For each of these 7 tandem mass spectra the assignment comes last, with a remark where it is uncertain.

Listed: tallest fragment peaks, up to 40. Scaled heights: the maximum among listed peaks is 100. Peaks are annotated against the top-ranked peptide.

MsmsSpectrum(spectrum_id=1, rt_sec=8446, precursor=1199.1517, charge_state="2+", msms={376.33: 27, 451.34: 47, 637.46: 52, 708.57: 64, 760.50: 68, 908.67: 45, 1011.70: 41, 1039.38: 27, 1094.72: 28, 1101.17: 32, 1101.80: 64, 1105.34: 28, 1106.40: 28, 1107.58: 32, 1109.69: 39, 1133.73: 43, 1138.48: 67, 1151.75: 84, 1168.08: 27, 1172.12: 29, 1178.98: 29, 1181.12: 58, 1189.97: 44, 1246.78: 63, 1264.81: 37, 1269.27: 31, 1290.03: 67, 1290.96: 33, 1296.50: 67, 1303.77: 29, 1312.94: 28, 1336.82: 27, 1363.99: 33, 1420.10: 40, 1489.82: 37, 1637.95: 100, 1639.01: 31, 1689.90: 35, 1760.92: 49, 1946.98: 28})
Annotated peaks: 451.34 (y(1)) | 637.46 (y(2)) | 708.57 (y(3)) | 908.67 (y(5)) | 1094.72 (y(6)) | 1151.75 (y(7)) | 1264.81 (y(8)) | 1637.95 (y(13)) | 1011.70 (y(17)^2+) | 376.33 (b(1)) | 760.50 (b(5)) | 1133.73 (b(10)) | 1246.78 (b(11)) | 1303.77 (b(12)) | 1489.82 (b(13)) | 1689.90 (b(15)) | 1760.92 (b(16)) | 1946.98 (b(17)) | 1189.97 (p-H2O^2+) | 1639.01 (y(13) M+1)
Candidate: [+304.2071]-APATDGSGTALGWTVAWK[+304.2071]
Estimated probability: 99%
Modified residues: a TMTpro tag on the N-terminus and a TMTpro tag on K18
Molecular formula: C97[13C]14H171N23[15N]4O31
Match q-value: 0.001
Specificity: one end was not made by the enzyme

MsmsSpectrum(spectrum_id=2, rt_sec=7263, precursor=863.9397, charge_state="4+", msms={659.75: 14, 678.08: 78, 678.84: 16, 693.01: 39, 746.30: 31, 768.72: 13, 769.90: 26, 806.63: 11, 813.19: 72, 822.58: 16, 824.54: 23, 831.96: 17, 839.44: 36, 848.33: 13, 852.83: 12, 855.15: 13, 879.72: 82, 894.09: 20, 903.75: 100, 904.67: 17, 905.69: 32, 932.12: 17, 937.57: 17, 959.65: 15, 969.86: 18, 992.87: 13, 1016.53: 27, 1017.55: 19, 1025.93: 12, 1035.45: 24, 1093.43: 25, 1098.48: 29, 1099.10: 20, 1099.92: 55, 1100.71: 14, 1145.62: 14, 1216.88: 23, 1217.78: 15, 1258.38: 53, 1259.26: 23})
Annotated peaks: 959.65 (y(9)) | 1016.53 (y(10)) | 1145.62 (y(11)) | 1216.88 (y(12)) | 879.72 (y(16)^2+) | 768.72 (y(18)^3+) | 1258.38 (y(20)^2+) | 839.44 (y(20)^3+) | 824.54 (b(5)) | 937.57 (b(6)) | 848.33 (b(10)^2+) | 905.69 (b(11)^2+) | 693.01 (b(13)^3+) | 746.30 (b(14)^3+) | 894.09 (b(19)^3+) | 932.12 (b(20)^3+) | 969.86 (b(21)^3+) | 1093.43 (b(25)^3+) | 813.19 (b(16)^3+ or y(15)-H2O^2+) | 1017.55 (y(10) M+1) | 1217.78 (y(12) M+1)
Candidate: [+304.2071]-DFVSALPDK[+304.2071]LDHEC[+57.0215]AEGGENLSVGQR as its M+1 isotope
Estimated probability: 65%
Other candidates: [+304.2071]-DFVSALPDK[+304.2071]LDHEC[+57.0215]AEGGEN[+0.9840]LSVGQR [25%]

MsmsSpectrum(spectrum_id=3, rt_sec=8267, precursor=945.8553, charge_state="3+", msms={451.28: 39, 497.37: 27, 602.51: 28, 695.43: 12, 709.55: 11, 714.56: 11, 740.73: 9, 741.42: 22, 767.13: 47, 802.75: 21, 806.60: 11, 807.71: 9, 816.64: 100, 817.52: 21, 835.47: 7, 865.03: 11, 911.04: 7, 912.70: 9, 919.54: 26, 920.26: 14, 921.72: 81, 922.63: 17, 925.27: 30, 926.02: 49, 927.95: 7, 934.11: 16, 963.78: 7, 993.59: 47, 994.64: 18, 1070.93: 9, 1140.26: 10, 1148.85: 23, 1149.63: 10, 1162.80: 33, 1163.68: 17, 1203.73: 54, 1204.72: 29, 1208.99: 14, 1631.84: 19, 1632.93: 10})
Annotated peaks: 451.28 (y(1)) | 695.43 (y(3)) | 993.59 (y(6)) | 497.37 (y(6)^2+) | 1203.73 (y(8)) | 602.51 (y(8)^2+) | 1631.84 (b(12)) | 816.64 (b(12)^2+) | 865.03 (b(13)^2+) | 921.72 (b(14)^2+) | 1070.93 (b(17)^2+) | 912.70 (b(14)-H2O^2+) | 709.55 (y(10)^2+ or b(10)^2+) | 767.13 (y(11)^2+ or b(11)^2+) | 994.64 (y(6) M+1) | 1204.72 (y(8) M+1) | 1632.93 (b(12) M+1)
Candidate: [+304.2071]-GLHVVEVTYDDVPIPNSPFK[+304.2071] as its M+1 isotope
Estimated probability: 80%

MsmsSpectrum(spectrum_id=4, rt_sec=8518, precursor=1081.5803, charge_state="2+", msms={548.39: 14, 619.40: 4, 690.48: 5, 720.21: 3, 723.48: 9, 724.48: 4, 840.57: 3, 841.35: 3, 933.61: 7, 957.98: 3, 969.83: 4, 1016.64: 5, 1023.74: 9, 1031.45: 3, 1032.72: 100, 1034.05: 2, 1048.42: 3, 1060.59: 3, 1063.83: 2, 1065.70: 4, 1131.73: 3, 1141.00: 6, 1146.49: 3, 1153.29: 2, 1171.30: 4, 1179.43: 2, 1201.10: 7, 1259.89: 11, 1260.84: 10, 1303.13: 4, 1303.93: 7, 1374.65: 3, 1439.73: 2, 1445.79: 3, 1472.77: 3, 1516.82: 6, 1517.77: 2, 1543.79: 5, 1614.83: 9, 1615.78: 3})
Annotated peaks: -
Candidate: unknown

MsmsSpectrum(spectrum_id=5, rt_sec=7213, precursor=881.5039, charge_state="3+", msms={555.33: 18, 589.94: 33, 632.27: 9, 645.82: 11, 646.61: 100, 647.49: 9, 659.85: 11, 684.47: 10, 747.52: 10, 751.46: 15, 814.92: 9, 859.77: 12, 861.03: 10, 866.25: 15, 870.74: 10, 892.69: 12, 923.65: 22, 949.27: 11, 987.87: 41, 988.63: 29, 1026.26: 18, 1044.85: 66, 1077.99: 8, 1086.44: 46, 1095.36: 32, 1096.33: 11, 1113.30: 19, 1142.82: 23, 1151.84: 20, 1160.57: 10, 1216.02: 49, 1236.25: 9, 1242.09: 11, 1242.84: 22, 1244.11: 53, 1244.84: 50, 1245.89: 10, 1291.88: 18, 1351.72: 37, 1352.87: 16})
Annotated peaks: 555.33 (y(5)) | 1351.72 (y(12)) | 949.27 (y(14)^2+) | 1077.99 (y(17)^2+) | 1113.30 (y(18)^2+) | 589.94 (b(6)^2+) | 1291.88 (b(7)) | 646.61 (b(7)^2+) | 751.46 (b(9)^2+) | 923.65 (b(12)^2+) | 987.87 (b(13)^2+) | 1044.85 (b(14)^2+) | 1095.36 (b(15)^2+) | 1151.84 (b(16)^2+) | 1216.02 (b(17)^2+) | 1244.11 (b(18)^2+) | 1086.44 (b(15)-H2O^2+) | 1142.82 (b(16)-H2O^2+) | 1352.87 (y(12) M+1)
Candidate: [+304.2071]-IAAGEK[+304.2071]IPLSQEEITLQGH
Estimated probability: 99%
Modified residues: a TMTpro tag on the N-terminus and a TMTpro tag on K6
Molecular formula: C105[13C]14H198N26[15N]4O36
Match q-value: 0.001
Specificity: one end was not made by the enzyme

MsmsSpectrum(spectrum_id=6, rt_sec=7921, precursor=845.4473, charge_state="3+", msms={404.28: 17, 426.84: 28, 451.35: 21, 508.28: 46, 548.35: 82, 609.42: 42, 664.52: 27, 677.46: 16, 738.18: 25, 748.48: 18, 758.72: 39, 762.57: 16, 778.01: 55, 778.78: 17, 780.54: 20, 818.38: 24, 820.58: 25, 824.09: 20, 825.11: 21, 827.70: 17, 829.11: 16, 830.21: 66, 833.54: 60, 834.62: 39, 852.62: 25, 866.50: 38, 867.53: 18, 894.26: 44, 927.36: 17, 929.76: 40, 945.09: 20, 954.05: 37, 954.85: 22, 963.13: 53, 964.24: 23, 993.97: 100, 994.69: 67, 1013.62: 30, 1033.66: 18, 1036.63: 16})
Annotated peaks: 451.35 (y(1)) | 508.28 (y(2)) | 609.42 (y(3)) | 866.50 (y(5)) | 1036.63 (y(7)) | 404.28 (b(1)) | 664.52 (b(3)) | 778.01 (b(11)^2+) | 963.13 (b(14)^2+) | 1013.62 (b(15)^2+) | 954.05 (b(14)-H2O^2+) | 867.53 (y(5) M+1)
Candidate: [+304.2071]-VFIWNNM[+15.9949]GSQGIQETGK[+304.2071] as its M+1 isotope
Estimated probability: 80%
Other candidates: [+304.2071]-VFIWNN[+0.9840]M[+15.9949]GSQGIQETGK[+304.2071] [5%]; [+304.2071]-VFIW[+15.9949]NNMGSQGIQETGK[+304.2071] as its M+1 isotope [5%]

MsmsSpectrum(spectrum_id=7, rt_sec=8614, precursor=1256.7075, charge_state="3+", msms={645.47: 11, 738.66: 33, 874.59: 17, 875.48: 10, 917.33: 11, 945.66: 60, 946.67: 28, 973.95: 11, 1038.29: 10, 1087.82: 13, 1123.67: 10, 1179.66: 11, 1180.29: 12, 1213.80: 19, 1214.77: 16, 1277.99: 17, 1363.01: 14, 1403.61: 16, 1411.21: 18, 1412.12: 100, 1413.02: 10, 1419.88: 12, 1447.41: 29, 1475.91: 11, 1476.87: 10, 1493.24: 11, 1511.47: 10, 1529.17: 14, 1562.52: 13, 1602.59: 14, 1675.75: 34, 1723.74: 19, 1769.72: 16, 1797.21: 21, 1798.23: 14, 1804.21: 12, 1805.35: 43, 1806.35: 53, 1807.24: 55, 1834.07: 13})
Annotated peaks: 1834.07 (y(12)) | 1038.29 (y(14)^2+) | 1087.82 (y(15)^2+) | 1179.66 (y(17)^2+) | 1277.99 (y(19)^2+) | 1412.12 (y(22)^2+) | 1447.41 (y(23)^2+) | 1511.47 (y(24)^2+) | 1675.75 (y(28)^2+) | 645.47 (b(4)) | 874.59 (b(6)) | 945.66 (b(7)) | 1213.80 (b(10)) | 1419.88 (b(22)^2+) | 1493.24 (b(23)^2+) | 1529.17 (b(24)^2+) | 1602.59 (b(25)^2+) | 1723.74 (b(27)^2+) | 1797.21 (b(28)^2+) | 875.48 (b(6) M+1) | 946.67 (b(7) M+1) | 1214.77 (b(10) M+1)
Candidate: [+304.2071]-LGGLTQAPGNPVLAVQINQDK[+304.2071]N[+0.9840]FAFLEFR as its M+1 isotope
Estimated probability: 60%
Other candidates: [+304.2071]-LGGLTQAPGNPVLAVQIN[+0.9840]QDK[+304.2071]NFAFLEFR as its M+1 isotope [15%]; [+304.2071]-LGGLTQAPGNPVLAVQINQ[+0.9840]DK[+304.2071]NFAFLEFR as its M+1 isotope [10%]

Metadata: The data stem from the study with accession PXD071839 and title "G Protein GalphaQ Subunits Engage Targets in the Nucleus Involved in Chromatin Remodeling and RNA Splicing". Material from Homo sapiens was analysed. The sample: strain: HEK293A; material: cells; extract: streptavidin pulldown of biotinylated proteins; multiplexed conditions: Galphaq(Q209L)-TurboID, Galphaq(wild type)-TurboID, TurboID-CaaX control. enzyme=trypsin. Setup: Orbitrap Fusion, CID. Fragment m/z values are accurate only to about 0.5.